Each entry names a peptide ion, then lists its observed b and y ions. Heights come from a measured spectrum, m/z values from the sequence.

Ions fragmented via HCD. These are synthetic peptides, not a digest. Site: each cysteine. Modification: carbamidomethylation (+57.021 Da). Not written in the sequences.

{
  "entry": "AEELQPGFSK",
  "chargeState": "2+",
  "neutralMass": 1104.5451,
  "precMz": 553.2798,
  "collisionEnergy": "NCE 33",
  "peaks": [[147.113, 2, "y1"], [201.087, 49, "b2"], [234.145, 9, "y2"], [330.130, 25, "b3"], [381.213, 4, "y3"], [438.235, 6, "y4"], [443.214, 5, "b4"], [535.287, 100, "y5"], [663.346, 6, "y6"], [776.430, 12, "y7"], [905.473, 19, "y8"]]
}

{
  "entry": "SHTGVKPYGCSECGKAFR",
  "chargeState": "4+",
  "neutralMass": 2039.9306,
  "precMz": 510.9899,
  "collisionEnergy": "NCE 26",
  "peaks": [[175.119, 1, "y1"], [225.098, 42, "b2"], [289.674, 1, "y5 2+"], [322.187, 1, "y2"], [326.146, 7, "b3"], [354.195, 3, "b7 2+"], [369.689, 7, "y6 2+"], [383.167, 1, "b4"], [393.224, 6, "y3"], [435.727, 1, "b8 2+"], [477.727, 2, "y8 2+"], [477.876, 27, "y12 3+"], [482.236, 9, "b5"], [520.575, 7, "y13 3+"], [553.597, 1, "y14 3+"], [557.742, 2, "y9 2+"], [572.605, 22, "y15 3+"], [578.341, 4, "y5"], [586.253, 17, "y10 2+"], [587.769, 1, "b11 2+"], [606.287, 100, "y16 3+"], [610.331, 3, "b6"], [652.290, 3, "b12 2+"], [667.784, 10, "y11 2+"], [716.311, 32, "y12 2+"], [738.372, 3, "y6"], [780.358, 3, "y13 2+"]]
}

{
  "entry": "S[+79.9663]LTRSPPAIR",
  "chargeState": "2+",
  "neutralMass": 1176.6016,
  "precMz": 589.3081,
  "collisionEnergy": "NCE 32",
  "peaks": [[175.119, 55, "y1"], [288.203, 2, "y2"], [398.743, 8, "y7 2+"], [449.267, 20, "y8 2+"], [456.293, 5, "y4"], [505.809, 100, "y9 2+"], [538.238, 2, "b4"], [553.346, 39, "y5"], [640.378, 35, "y6"], [890.413, 6, "b8"], [1003.497, 4, "b9"]]
}

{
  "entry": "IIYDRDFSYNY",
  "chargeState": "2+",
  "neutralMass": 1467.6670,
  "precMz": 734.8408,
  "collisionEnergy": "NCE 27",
  "peaks": [[182.081, 20, "y1"], [227.175, 46, "b2"], [296.124, 44, "y2"], [390.239, 2, "b3"], [459.187, 3, "y3"], [505.751, 4, "b8 2+"], [546.219, 3, "y4"], [587.282, 2, "b9 2+"], [644.304, 8, "b10 2+"], [661.367, 4, "b5"], [776.394, 8, "b6"], [923.462, 25, "b7"], [964.416, 7, "y7"], [1010.494, 45, "b8"], [1079.443, 12, "y8"], [1173.557, 78, "b9"], [1242.506, 100, "y9"], [1287.600, 26, "b10"], [1355.590, 8, "y10"]]
}

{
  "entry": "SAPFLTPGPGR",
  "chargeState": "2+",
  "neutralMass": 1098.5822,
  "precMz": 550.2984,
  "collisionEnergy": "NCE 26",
  "peaks": [[159.076, 2, "b2"], [256.129, 2, "b3"], [386.215, 1, "y4"], [403.198, 2, "b4"], [471.264, 100, "y9 2+"], [483.267, 31, "y5"], [506.782, 1, "y10 2+"], [516.282, 3, "b5"], [584.315, 19, "y6"], [617.329, 2, "b6"], [697.399, 15, "y7"], [844.468, 6, "y8"], [941.520, 6, "y9"]]
}

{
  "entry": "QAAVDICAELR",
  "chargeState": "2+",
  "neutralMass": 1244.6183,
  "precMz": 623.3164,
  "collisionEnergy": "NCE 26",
  "peaks": [[175.119, 5, "y1"], [200.103, 25, "b2"], [271.140, 21, "b3"], [288.203, 12, "y2"], [370.208, 8, "b4"], [381.202, 2, "y6 2+"], [417.246, 6, "y3"], [485.235, 3, "b5"], [488.283, 12, "y4"], [523.769, 3, "y9 2+"], [598.320, 2, "b6"], [648.313, 55, "y5"], [761.397, 34, "y6"], [876.424, 100, "y7"], [975.493, 30, "y8"], [1046.530, 43, "y9"], [1117.567, 5, "y10"]]
}

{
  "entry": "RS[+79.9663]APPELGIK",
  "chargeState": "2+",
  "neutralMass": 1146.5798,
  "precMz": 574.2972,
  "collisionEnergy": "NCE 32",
  "peaks": [[147.113, 100, "y1"], [260.197, 28, "y2"], [317.218, 50, "y3"], [324.107, 34, "b2"], [359.650, 6, "b6 2+"], [395.144, 12, "b3"], [416.192, 12, "b7 2+"], [430.302, 70, "y4"], [444.702, 6, "b8 2+"], [492.197, 10, "b4"], [656.398, 7, "y6"], [718.292, 73, "b6"], [753.451, 39, "y7"], [824.488, 20, "y8"], [831.376, 15, "b7"], [888.398, 82, "b8"], [1001.482, 26, "b9"]]
}

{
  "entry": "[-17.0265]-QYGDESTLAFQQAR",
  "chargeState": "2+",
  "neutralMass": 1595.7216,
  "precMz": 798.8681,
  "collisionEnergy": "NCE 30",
  "peaks": [[175.119, 23, "y1"], [246.156, 15, "y2"], [275.103, 13, "b2"], [332.124, 5, "b3"], [374.215, 20, "y3"], [447.151, 54, "b4"], [502.273, 38, "y4"], [576.194, 58, "b5"], [649.342, 65, "y5"], [663.226, 6, "b6"], [720.379, 100, "y6"], [833.463, 42, "y7"], [934.510, 32, "y8"], [1021.543, 35, "y9"], [1150.585, 8, "y10"]]
}

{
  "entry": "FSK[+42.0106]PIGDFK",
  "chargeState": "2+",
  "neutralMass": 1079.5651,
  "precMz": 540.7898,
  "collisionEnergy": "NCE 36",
  "peaks": [[147.113, 11, "y1"], [235.108, 5, "b2"], [294.181, 39, "y2"], [338.687, 3, "y6 2+"], [405.213, 10, "b3"], [409.208, 5, "y3"], [423.740, 3, "y7 2+"], [466.230, 27, "y4"], [502.266, 9, "b4"], [579.314, 11, "y5"], [676.366, 100, "y6"], [846.472, 10, "y7"], [933.504, 8, "y8"]]
}

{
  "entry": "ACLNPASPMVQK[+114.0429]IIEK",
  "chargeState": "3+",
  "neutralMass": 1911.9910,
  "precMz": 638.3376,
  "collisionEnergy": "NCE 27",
  "peaks": [[147.113, 7, "y1"], [232.075, 45, "b2"], [276.155, 6, "y2"], [345.159, 10, "b3"], [389.239, 7, "y3"], [436.764, 1, "y6 2+"], [459.202, 11, "b4"], [486.298, 4, "y7 2+"], [502.324, 5, "y4"], [556.255, 2, "b5"], [600.344, 35, "y9 2+"], [627.292, 2, "b6"], [643.860, 15, "y10 2+"], [679.379, 3, "y11 2+"], [714.324, 5, "b7"], [727.905, 100, "y12 2+"], [744.461, 11, "y5"], [784.927, 29, "y13 2+"], [841.469, 16, "y14 2+"], [872.520, 15, "y6"], [921.484, 1, "y15 2+"], [942.417, 4, "b9"], [971.588, 11, "y7"], [1041.486, 2, "b10"], [1102.629, 4, "y8"], [1199.682, 32, "y9"], [1286.714, 13, "y10"], [1357.751, 2, "y11"], [1454.804, 4, "y12"]]
}

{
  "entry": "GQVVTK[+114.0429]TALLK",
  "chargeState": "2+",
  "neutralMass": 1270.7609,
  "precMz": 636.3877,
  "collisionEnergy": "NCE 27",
  "peaks": [[147.113, 12, "y1"], [186.087, 87, "b2"], [260.197, 9, "y2"], [285.156, 58, "b3"], [373.281, 6, "y3"], [384.224, 11, "b4"], [444.318, 8, "y4"], [444.779, 8, "y7 2+"], [485.272, 3, "b5"], [494.313, 14, "y8 2+"], [543.848, 25, "y9 2+"], [545.366, 11, "y5"], [727.410, 5, "b6"], [787.504, 22, "y6"], [888.551, 89, "y7"], [987.620, 100, "y8"], [1012.579, 6, "b9"], [1086.688, 45, "y9"], [1125.663, 9, "b10"]]
}

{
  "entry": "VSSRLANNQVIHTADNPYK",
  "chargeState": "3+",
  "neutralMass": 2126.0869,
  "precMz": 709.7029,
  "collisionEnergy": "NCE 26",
  "peaks": [[430.241, 20, "b4"], [473.225, 40, "y8 2+"], [485.757, 60, "b9 2+"], [521.272, 60, "y4"], [535.291, 40, "b10 2+"], [660.363, 40, "b12 2+"], [803.918, 100, "b15 2+"], [808.384, 40, "y7"], [860.940, 100, "b16 2+"], [945.442, 60, "y8"], [990.998, 20, "b18 2+"], [1058.526, 40, "y9"], [1069.575, 20, "b10"], [1182.659, 20, "b11"]]
}

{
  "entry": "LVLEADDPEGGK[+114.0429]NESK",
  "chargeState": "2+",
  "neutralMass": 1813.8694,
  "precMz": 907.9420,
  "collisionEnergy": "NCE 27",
  "peaks": [[147.113, 2, "y1"], [213.160, 39, "b2"], [234.145, 8, "y2"], [326.244, 16, "b3"], [363.187, 3, "y3"], [455.286, 13, "b4"], [477.230, 9, "y4"], [526.324, 7, "b5"], [530.257, 9, "y9 2+"], [587.770, 3, "y10 2+"], [641.350, 7, "b6"], [645.284, 2, "y11 2+"], [680.802, 9, "y12 2+"], [719.368, 5, "y5"], [745.324, 13, "y13 2+"], [756.377, 13, "b7"], [776.390, 7, "y6"], [801.866, 35, "y14 2+"], [833.411, 19, "y7"], [851.400, 6, "y15 2+"], [962.454, 5, "y8"], [982.473, 3, "b9"], [1059.506, 100, "y9"], [1096.516, 1, "b11"], [1174.533, 25, "y10"], [1289.560, 29, "y11"], [1338.654, 2, "b12"], [1360.598, 36, "y12"], [1489.640, 15, "y13"], [1602.724, 10, "y14"]]
}

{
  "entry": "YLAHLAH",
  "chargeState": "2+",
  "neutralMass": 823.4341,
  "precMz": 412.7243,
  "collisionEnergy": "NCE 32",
  "peaks": [[156.077, 100, "y1"], [227.114, 64, "y2"], [239.132, 44, "y4 2+"], [274.651, 34, "y5 2+"], [277.155, 29, "b2"], [331.193, 24, "y6 2+"], [340.198, 63, "y3"], [348.192, 2, "b3"], [477.257, 40, "y4"], [485.251, 7, "b4"], [548.294, 73, "y5"], [598.335, 7, "b5"], [661.378, 18, "y6"], [669.372, 2, "b6"]]
}